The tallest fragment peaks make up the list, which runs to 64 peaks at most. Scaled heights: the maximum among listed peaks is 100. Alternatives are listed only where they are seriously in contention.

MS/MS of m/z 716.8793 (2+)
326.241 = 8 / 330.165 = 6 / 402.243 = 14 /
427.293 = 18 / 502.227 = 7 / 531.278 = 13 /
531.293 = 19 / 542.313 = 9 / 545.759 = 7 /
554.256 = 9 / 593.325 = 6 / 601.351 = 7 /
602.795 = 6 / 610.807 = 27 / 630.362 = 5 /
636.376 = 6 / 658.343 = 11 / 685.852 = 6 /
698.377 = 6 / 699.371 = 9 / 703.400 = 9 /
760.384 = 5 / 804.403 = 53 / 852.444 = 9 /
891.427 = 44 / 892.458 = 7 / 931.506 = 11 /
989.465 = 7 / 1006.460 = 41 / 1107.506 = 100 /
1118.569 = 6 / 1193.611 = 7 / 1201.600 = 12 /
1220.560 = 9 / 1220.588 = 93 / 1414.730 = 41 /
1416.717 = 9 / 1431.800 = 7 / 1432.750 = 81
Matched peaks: 326.24 b3, 330.17 internal LTD, 402.24 y3, 427.29 b4, 531.29 y4, 542.31 b5, 554.26 y9++, 610.81 y10++, 658.34 y11-H2O++, 698.38 b7-H2O, 804.40 y6, 891.43 y7, 1006.46 y8, 1107.51 y9, 1220.59 y10, 1432.75 precursor
Potential peptides: {"VLLTDSSWENIR": 0.99}
Error: +5.8 ppm; Matched intensity: 72%; Backbone bonds with an ion: 7 of 11; Residues the ladder does not order: V1-L2, S7-W8, N10-R12

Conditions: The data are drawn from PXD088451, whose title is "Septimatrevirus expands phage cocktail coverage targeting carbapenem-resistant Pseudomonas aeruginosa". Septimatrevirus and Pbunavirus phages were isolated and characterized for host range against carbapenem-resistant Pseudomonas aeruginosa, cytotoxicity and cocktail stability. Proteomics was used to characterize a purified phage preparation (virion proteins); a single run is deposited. The proteins underwent trypsin digestion. The experiment used timsTOF HT as its mass spectrometer.